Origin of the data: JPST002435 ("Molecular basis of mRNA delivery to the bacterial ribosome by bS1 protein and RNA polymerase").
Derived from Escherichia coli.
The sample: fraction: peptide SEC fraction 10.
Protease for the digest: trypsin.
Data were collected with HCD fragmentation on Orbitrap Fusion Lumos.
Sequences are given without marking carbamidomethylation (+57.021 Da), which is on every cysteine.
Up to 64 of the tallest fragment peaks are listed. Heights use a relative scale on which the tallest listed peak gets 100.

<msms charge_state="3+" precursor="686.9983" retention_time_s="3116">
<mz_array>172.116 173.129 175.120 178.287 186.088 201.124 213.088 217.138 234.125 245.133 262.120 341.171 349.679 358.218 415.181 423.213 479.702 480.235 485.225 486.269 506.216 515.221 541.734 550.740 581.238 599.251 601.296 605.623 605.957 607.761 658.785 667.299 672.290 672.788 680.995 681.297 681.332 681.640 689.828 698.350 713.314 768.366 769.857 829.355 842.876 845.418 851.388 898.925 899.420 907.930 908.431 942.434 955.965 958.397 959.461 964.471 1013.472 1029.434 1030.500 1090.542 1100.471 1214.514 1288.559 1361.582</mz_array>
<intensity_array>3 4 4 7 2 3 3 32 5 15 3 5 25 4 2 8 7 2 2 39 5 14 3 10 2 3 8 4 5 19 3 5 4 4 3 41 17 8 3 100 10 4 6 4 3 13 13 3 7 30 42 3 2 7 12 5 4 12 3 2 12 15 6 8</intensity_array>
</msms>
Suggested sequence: MIIYLHGFDSNSPGNHEK - 99%
Modified residues: none | Chemical formula: C91H135N25O28S | Calculated mass: 2057.9629 Da | Precursor mass error: +4.9 ppm | Explained intensity: 38% | Source protein: UPF0227 protein YcfP (ycfP, P0A8E3) | Species: Escherichia coli | Order taken from the database: G7-D9, S10-N11, P13-K18
Ion assignments:
y6	681.332
y6^2+	341.171
y7	768.366
y9^2+	485.225
y12	1288.559
y13^2+	713.314
y14^2+	769.857
y15^2+	851.388
y16^2+	907.930
y16^3+	605.623
y17^2+	964.471
b2	245.133
b3	358.218
b9	1090.542
b12^2+	689.828
y11-NH3	1214.514
y11-NH3^2+	607.761
y15-NH3^2+	842.876
y16-H2O^2+	898.925
y16-NH3^2+	899.420
y17-NH3^2+	955.965
a2	217.138
prec-H2O^3+	680.995
y16^3+ 13C	605.957
y16^2+ 13C	908.431
Likely also present: TVTHM(+15.99)QDEAANFPDPVDR, 3+, precursor 686.98. Ions: y1 175.120, b2 201.124, y4 486.269, y5 601.296, y6 698.350, b7 829.355, y7 845.418, b8 958.397, y8 959.461, b9 1029.434, y9 1030.500, b10 1100.471, b12 1361.582